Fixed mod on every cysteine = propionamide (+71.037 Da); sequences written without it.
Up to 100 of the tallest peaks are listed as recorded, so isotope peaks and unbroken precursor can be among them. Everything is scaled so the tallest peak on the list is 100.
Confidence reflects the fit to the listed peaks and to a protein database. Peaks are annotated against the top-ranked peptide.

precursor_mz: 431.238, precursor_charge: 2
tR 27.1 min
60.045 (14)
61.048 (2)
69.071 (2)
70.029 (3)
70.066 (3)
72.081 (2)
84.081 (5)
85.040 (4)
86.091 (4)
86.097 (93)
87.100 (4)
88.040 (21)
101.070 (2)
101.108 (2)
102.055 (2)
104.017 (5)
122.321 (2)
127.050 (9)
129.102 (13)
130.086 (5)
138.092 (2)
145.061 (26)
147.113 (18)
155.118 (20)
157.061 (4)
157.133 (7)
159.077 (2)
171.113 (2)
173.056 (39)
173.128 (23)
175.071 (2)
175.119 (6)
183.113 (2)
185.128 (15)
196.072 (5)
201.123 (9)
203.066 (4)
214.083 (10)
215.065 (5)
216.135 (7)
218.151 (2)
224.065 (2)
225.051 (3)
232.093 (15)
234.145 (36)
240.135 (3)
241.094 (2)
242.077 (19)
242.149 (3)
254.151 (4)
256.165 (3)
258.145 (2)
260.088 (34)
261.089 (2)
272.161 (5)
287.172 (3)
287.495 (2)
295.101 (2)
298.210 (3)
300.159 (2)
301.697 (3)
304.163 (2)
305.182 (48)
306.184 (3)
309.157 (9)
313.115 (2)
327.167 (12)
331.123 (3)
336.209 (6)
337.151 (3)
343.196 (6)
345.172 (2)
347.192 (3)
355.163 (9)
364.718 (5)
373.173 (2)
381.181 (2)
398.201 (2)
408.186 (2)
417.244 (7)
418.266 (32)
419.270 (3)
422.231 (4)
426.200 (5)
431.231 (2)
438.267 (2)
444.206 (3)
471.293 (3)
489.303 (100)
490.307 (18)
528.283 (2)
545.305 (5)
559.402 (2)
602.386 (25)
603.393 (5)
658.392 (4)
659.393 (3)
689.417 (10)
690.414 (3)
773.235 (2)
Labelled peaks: 489.30 y(5) | 86.10 imm(L/I) | 305.18 y(3) | 173.06 b(2) | 234.15 y(2) | 260.09 b(3) | 418.27 y(4) | 145.06 a(2) | 602.39 y(6) | 88.04 a(1) | 242.08 b(3)-H2O | 490.31 y(5) 13C | 147.11 y(1) | 232.09 a(3) | 185.13 internal IA | 60.05 imm(S) | 129.10 y(1)-H2O | 689.42 y(7) | 355.16 b(4)-H2O | 201.12 y(4)-NH3(2+) | 216.14 y(2)-H2O | 157.13 internal IA-CO | 343.20 internal AIAS | 336.21 y(7)-H2O(2+) | 272.16 internal SIA | 84.08 imm(K-NH3) | 130.09 y(1)-NH3 | 603.39 y(6) 13C | 364.72 y(8)-H2O(2+) | 426.20 b(5)-H2O | 422.23 p-H2O(2+) | 87.10 imm(L/I) 13C | 254.15 internal SIA-H2O | 256.17 internal AIA | 301.70 y(6)(2+) | 306.18 y(3) 13C | 287.17 y(3)-H2O | 471.29 y(5)-H2O | 419.27 y(4) 13C | 444.21 b(5) | 298.21 internal IAI | 240.14 internal GSI-H2O | 101.11 imm(K) | 159.08 internal AS | 373.17 b(4) | 261.09 b(3) 13C | 258.15 internal GSI | 61.05 imm(S) 13C
Proposed peptide: DGSIAIASK [high, 99%]
PTMs: none
Calculated monoisotopic mass: 860.4603 Da
Share of listed intensity explained: 77%
Cleavages seen: 7 of 8
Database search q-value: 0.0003
Protein's organism: Bos taurus

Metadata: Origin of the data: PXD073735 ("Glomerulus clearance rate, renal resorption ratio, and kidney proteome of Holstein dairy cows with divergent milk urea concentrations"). The analysed material came from Bos taurus. The sample: strain: German Holstein; material: kidney cortex and medulla; medium: total mixed ration, 15% crude protein. Digestion: trypsin. Run on Q Exactive HF.